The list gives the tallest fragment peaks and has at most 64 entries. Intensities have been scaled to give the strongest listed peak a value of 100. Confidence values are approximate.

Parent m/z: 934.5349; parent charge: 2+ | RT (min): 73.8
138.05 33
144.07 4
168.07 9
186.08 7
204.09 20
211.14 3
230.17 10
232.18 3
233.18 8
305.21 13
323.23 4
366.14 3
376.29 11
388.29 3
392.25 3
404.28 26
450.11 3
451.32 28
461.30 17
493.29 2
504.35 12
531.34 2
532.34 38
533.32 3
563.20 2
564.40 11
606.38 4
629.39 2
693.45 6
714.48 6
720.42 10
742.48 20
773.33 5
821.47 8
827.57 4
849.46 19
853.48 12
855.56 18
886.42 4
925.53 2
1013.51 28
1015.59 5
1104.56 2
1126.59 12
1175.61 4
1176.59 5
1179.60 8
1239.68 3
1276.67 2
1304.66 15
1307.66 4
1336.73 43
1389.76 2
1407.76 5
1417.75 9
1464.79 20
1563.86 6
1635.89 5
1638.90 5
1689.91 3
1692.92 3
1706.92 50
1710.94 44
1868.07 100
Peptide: [+304.2071]-VGAPLIC[+57.0215]C[+57.0215]EIK[+304.2071] - confident
Chemical formula: C70[13C]14H144N16[15N]4O22S2
Calculated monoisotopic mass: 1867.0557 Da
Precursor error: -0.2 ppm
Explained intensity: 62%
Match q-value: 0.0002
Protein: Long-chain-fatty-acid--CoA ligase 4 (Acsl4, O35547)
Observed mass: 1867.055 Da
Annotation:
138.05 33 unassigned
144.07 4 unassigned
168.07 9 unassigned
186.08 7 unassigned
204.09 20 unassigned
211.14 3 PL internal
230.17 10 unassigned
232.18 3 unassigned
233.18 8 unassigned
305.21 13 intact tag
323.23 4 unassigned
366.14 3 unassigned
376.29 11 a1
388.29 3 unassigned
392.25 3 unassigned
404.28 26 b1
450.11 3 C[+57.0215]C[+57.0215]E internal
451.32 28 y1
461.30 17 b2
493.29 2 unassigned
504.35 12 a3
531.34 2 unassigned
532.34 38 b3
533.32 3 unassigned
563.20 2 IC[+57.0215]C[+57.0215]E internal
564.40 11 y2
606.38 4 unassigned
629.39 2 b4
693.45 6 y3
714.48 6 a5
720.42 10 unassigned
742.48 20 b5
773.33 5 PLIC[+57.0215]C[+57.0215]E internal
821.47 8 unassigned
827.57 4 a6
849.46 19 unassigned
853.48 12 y4
855.56 18 b6
886.42 4 unassigned
925.53 2 p-18^2
1013.51 28 y5
1015.59 5 b7
1104.56 2 unassigned
1126.59 12 y6
1175.61 4 unassigned
1176.59 5 unassigned
1179.60 8 unassigned
1239.68 3 y7
1276.67 2 a9
1304.66 15 b9
1307.66 4 unassigned
1336.73 43 y8
1389.76 2 y9-18
1407.76 5 y9
1417.75 9 b10
1464.79 20 y10
1563.86 6 unassigned
1635.89 5 unassigned
1638.90 5 unassigned
1689.91 3 unassigned
1692.92 3 unassigned
1706.92 50 unassigned
1710.94 44 unassigned
1868.07 100 p

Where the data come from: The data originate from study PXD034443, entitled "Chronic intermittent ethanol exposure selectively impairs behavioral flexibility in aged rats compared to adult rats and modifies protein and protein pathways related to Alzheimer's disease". Sample origin: Rattus norvegicus. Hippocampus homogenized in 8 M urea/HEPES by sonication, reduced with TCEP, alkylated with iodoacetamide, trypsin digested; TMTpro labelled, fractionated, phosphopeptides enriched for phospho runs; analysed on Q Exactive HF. Digested with trypsin. Recorded on Q Exactive HF.